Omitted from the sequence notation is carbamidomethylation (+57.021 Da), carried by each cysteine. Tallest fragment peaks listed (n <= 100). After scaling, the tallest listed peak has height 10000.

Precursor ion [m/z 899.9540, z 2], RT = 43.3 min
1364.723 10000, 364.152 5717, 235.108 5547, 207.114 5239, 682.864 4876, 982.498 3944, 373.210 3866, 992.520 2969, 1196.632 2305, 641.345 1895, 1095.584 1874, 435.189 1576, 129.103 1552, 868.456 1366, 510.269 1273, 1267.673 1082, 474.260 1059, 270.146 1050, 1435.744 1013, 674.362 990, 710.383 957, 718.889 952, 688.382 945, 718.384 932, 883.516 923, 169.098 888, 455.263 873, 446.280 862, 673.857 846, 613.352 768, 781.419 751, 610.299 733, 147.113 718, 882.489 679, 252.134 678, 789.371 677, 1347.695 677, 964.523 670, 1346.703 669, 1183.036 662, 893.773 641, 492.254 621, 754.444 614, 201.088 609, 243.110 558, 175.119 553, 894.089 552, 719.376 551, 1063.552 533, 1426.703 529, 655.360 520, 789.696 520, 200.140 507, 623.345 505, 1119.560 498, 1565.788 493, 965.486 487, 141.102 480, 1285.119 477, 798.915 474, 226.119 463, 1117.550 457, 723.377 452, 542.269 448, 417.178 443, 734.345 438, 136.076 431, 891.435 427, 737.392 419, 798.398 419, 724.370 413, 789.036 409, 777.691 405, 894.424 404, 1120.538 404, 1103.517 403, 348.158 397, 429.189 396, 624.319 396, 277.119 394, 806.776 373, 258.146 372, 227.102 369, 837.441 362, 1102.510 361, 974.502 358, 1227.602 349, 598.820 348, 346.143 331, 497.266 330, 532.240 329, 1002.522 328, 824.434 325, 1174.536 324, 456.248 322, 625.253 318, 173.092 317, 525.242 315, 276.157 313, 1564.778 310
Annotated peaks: 147.11: y_1, 276.16: y_2, 373.21: y_3, 510.27: y_4, 710.38: y_6, 781.42: y_7, 868.46: y_8, 982.50: y_9, 1095.58: y_10, 1196.63: y_11, 598.82: y_11²⁺, 1267.67: y_12, 1364.72: y_13, 682.86: y_13²⁺, 718.38: y_14²⁺, 235.11: b_2, 364.15: b_3, 435.19: b_4, 532.24: b_5, 1426.70: b_14, 129.10: y_1-H2O, 258.15: y_2-H2O, 492.25: y_4-H2O, 1346.70: y_13-H2O, 1347.70: y_13-NH3, 673.86: y_13-H2O²⁺, 346.14: b_3-H2O, 417.18: b_4-H2O, 207.11: a_2, 891.44: precursor-NH3²⁺, 141.10: internal AP-CO, 169.10: internal AP, 173.09: internal AT, 201.09: internal EA, 227.10: internal PE, 252.13: internal PAT-H2O, 270.15: internal PAT, 277.12: internal FE, 348.16: internal FEA, 674.36: y_13-H2O²⁺ M+1, 718.89: y_14²⁺ M+1
Peptide call: SFEAPATINSASLHPEK (confidence 0.99)
Modifications: none | Calculated mass: 1797.8897 Da | Matched intensity: 66% | Bond coverage: 14 of 16 | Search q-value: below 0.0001 | Neutral mass: 1797.893 Da

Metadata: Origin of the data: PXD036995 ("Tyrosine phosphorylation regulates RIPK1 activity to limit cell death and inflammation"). Species of origin: Homo sapiens. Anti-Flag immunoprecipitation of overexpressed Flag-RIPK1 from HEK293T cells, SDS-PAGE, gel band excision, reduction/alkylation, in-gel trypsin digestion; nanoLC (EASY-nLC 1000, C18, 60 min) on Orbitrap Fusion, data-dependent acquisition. Sample conditions: strain: HEK293T; material: cells; genotype: overexpression of Flag-tagged human RIPK1; treatment: anti-Flag pull-down of Flag-RIPK1; extract: anti-Flag immunoprecipitate, in-gel tryptic digest. Digested with trypsin. Fragmentation: HCD; instrument: Orbitrap Fusion.